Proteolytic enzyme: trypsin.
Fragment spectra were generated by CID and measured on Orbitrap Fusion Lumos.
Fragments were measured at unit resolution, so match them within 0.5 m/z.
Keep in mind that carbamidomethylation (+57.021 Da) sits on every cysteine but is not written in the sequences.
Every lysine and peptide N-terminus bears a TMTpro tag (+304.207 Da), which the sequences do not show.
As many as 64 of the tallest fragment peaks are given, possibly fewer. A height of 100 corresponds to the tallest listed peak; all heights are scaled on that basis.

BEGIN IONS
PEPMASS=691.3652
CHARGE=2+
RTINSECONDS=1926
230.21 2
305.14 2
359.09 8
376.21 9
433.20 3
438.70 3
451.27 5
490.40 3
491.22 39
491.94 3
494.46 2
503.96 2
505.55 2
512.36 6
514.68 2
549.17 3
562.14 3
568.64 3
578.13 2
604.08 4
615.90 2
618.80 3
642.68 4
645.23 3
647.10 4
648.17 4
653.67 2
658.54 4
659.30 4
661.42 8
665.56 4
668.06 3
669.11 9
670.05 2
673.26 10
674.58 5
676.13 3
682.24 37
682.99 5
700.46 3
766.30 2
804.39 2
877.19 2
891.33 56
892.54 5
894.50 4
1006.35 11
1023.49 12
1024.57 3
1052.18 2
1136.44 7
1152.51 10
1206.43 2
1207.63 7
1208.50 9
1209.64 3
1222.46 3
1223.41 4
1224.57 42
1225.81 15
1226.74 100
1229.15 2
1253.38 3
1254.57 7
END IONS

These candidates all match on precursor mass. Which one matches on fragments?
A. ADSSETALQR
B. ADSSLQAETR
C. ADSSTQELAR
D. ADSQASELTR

Answer: C
Matches among the b and y ions: 10 for A, 11 for B, 15 for C and 9 for D.

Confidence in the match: 0.99
Peak identities: 359.09: y3+; 376.21: b1+; 491.22: b2+; 578.13: b3+; 647.10: b4-H2O+; 682.24: parent-H2O++; 766.30: b5+; 804.39: y7+; 891.33: y8+; 894.50: b6+; 1006.35: y9+ or b7-NH3+; 1023.49: b7+; 1024.57: b7+ 13C; 1136.44: b8+; 1207.63: b9+